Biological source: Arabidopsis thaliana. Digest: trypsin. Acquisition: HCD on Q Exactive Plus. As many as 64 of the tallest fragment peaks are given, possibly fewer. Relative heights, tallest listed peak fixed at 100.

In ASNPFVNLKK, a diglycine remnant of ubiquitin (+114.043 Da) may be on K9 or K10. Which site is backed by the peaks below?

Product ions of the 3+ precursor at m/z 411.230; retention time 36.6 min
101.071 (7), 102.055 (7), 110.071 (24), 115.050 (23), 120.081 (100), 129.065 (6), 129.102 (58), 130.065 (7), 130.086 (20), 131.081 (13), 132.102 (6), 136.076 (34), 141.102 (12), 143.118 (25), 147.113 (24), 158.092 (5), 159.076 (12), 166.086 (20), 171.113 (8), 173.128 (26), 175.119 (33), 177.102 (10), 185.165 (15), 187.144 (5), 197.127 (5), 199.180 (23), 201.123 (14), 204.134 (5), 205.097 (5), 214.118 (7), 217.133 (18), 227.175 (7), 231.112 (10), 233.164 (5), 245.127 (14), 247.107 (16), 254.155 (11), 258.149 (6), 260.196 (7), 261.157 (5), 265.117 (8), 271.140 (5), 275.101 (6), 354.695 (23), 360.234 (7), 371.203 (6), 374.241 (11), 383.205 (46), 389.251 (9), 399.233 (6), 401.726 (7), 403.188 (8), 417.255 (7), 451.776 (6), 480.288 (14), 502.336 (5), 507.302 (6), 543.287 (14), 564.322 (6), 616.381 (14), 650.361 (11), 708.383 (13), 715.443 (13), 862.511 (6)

Site = K9; peptide = ASNPFVNLK(+114.04)K. Placement on K9 fits y(1) at 147.113 and b(9)^2+ at 543.287; placement on K10 does not.

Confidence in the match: firm
Fragment matches: 147.113: y(1), 389.251: y(2), 502.336: y(3), 616.381: y(4), 715.443: y(5), 862.511: y(6), 480.288: y(7)^2+, 159.076: b(2), 543.287: b(9)^2+, 129.102: y(1)-H2O, 130.086: y(1)-NH3, 131.081: a(2), 245.127: a(3), 120.081: imm F